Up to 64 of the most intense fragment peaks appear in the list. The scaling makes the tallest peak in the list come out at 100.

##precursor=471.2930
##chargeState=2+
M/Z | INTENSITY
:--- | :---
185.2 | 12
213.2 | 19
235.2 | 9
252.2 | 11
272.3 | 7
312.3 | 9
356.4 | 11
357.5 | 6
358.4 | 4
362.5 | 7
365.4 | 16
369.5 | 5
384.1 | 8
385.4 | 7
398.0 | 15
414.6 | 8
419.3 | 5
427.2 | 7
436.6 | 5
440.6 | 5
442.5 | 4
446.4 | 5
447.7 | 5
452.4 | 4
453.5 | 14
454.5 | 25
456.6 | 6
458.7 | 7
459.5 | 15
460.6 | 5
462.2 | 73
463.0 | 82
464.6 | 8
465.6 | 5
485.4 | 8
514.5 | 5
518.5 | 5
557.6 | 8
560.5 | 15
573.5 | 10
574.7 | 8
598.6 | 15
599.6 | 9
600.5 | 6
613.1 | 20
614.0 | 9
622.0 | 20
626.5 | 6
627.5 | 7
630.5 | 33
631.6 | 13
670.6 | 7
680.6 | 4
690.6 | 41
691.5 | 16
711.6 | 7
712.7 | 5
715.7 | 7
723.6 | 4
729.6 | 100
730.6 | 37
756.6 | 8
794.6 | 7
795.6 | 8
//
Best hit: LVVGTSLPR
P(correct): 99%
Alternatives: none found
PTMs: none
Molecular formula: C42H76N12O12
Explained intensity: 41%
Order taken from the database: L1-V2, T5-S6, P8-R9
Fragment matches:
y7 729.6
prec-H2O++ 462.2
y7 isotope 730.6
y6 630.5
b2 213.2
y7++ 365.4
y6 isotope 631.6
a2 185.2
y5 573.5
b3 312.3
b6 557.6
y7-H2O 711.6
y3 385.4
b7 670.6
y2 272.3
b4 369.5
b5-H2O 452.4

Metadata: Derived from Selaginella moellendorffii. Experimental condition: run type: fraction series; material: green tissue; extract: native protein extract, size exclusion chromatography; fraction: SEC fraction 20. The proteins were cleaved with trypsin. Spectra were acquired on Orbitrap Fusion Lumos. Low-resolution MS/MS; allow 0.5 m/z on fragment masses.